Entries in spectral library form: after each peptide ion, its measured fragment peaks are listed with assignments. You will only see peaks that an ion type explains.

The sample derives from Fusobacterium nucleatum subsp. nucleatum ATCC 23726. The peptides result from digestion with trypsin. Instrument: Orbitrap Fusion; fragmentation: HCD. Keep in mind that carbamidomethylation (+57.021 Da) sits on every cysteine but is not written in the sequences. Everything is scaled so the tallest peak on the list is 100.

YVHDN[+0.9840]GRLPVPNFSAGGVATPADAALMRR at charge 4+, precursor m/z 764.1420
175.119 [67] y1
187.072 [14] internal-AD
197.128 [13] internal-PV
212.103 [56] internal-PN
235.145 [81] a2
253.094 [32] internal-HD
359.172 [21] internal-PNF
359.214 [100] y6^2
368.121 [13] internal-HDN[+0.9840]
382.188 [21] b3-H2O
400.198 [37] b3
478.734 [21] b8^2
492.260 [14] y9-NH3^2
500.773 [50] y9^2
527.260 [23] b9^2
576.794 [15] b10^2
577.297 [15] b10^2 isotope
586.816 [29] y11^2
664.861 [22] y13^2
665.362 [24] y13^2 isotope
682.344 [16] b12^2
693.371 [91] y14^2
698.608 [27] y27^4
698.860 [51] y27^4 isotope
699.109 [48] y27^4 2nd isotope
700.392 [14] y6-NH3
717.420 [61] y6
728.890 [62] y15^2
772.406 [99] y16^2
808.770 [41] y24^3
832.441 [13] y7
845.939 [60] y17^2
846.440 [73] y17^2 isotope
847.114 [38] y25^3
885.455 [70] y26^3
902.961 [40] y18^2
908.448 [22] b27^3
931.142 [48] y27^3
951.488 [87] y19^2
983.512 [48] y9-NH3
1000.537 [35] y9
1084.558 [13] y10-NH3
1124.586 [53] a10
1152.580 [61] b10
Confidence in the match: 0.90

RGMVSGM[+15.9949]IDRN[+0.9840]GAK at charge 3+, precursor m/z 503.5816
129.102 [100] y1-H2O
130.086 [55] y1-NH3
147.113 [62] y1
197.103 [7] b2-NH3
201.124 [15] y2-NH3
218.150 [7] y2
257.133 [5] b5-H2O^2
257.161 [6] y3-H2O
258.145 [17] y3-NH3
273.654 [5] y5^2
275.172 [38] y3
345.171 [15] b3
387.165 [5] internal-DRN[+0.9840]
390.199 [9] y4
416.245 [10] a4
444.240 [14] b4
482.250 [42] prec-CH4SO^3
500.247 [5] internal-IDRN[+0.9840]
531.270 [9] b5
546.300 [7] y5
588.293 [45] b6
617.789 [16] b11^2
661.328 [16] y6
667.821 [12] y13-H2O^2
671.330 [18] b7-CH4SO
681.819 [8] b13^2
735.332 [6] b7
831.390 [6] b8-NH3
899.443 [16] b9-CH4SO
Confidence in the match: 0.99

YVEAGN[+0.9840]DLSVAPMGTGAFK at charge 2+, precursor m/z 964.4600
183.077 [6] internal-EA-H2O
183.113 [3] internal-LS-H2O
201.087 [4] internal-EA
201.124 [8] internal-LS
216.098 [3] internal-GTG
229.119 [10] internal-VE
235.145 [76] a2
263.140 [37] b2
286.122 [3] internal-PMG
288.083 [9] internal-GN[+0.9840]D
294.182 [9] y2
300.156 [5] internal-VEA
357.178 [3] internal-VEAG
359.121 [8] internal-AGN[+0.9840]D
387.170 [3] internal-PMGT
392.182 [19] b3
401.169 [3] internal-GN[+0.9840]DL
422.241 [13] y4
463.220 [4] b4
515.229 [11] internal-PMGTGA
523.289 [13] y5
580.310 [26] y6
711.351 [8] y7
790.392 [11] y8-H2O
808.404 [100] y8
861.428 [5] y9-H2O
879.441 [53] y9
1065.542 [24] y11
1178.624 [11] y12
1293.656 [7] y13
1408.681 [5] y14
1409.697 [5] y14 isotope
1447.687 [3] y15-H2O
1465.701 [8] y15
1536.752 [6] y16
Confidence in the match: 0.99